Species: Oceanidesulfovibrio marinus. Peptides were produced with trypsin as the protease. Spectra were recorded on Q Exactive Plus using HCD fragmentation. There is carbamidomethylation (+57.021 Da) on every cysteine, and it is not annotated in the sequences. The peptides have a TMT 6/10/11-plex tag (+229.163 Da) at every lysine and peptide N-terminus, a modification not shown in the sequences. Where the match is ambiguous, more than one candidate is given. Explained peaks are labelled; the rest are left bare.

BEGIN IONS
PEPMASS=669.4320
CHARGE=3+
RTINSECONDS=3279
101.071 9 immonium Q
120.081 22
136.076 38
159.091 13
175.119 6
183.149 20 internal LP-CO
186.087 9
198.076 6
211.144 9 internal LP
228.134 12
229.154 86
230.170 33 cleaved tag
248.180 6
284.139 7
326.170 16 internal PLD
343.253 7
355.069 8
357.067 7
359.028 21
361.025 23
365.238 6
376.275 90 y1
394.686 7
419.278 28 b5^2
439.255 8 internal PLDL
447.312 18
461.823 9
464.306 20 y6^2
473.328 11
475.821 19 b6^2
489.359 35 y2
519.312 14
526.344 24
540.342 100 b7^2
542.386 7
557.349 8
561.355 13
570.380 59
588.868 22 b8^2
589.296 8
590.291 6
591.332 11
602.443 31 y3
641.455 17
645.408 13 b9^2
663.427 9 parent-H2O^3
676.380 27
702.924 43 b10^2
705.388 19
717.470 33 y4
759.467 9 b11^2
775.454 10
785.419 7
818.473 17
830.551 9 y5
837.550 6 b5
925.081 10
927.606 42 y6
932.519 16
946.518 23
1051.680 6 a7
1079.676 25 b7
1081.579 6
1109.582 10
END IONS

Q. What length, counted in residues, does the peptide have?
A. The peptide is 13 residues long.

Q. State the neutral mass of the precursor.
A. It comes to 2005.274 Da, via (m/z − 1.00728) × 3.

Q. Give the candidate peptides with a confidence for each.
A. RLPLQLEPLDLIK
ID confidence: confident, 99%
Competing matches: nothing close
Probable co-eluting peptide: AFAWLNLGQVDNAK (3+, m/z 669.05): 447.312 y2 | 519.312 b3 | 561.355 y3 | 676.380 y4 | 705.388 b4 | 775.454 y5 | 818.473 b5 | 932.519 b6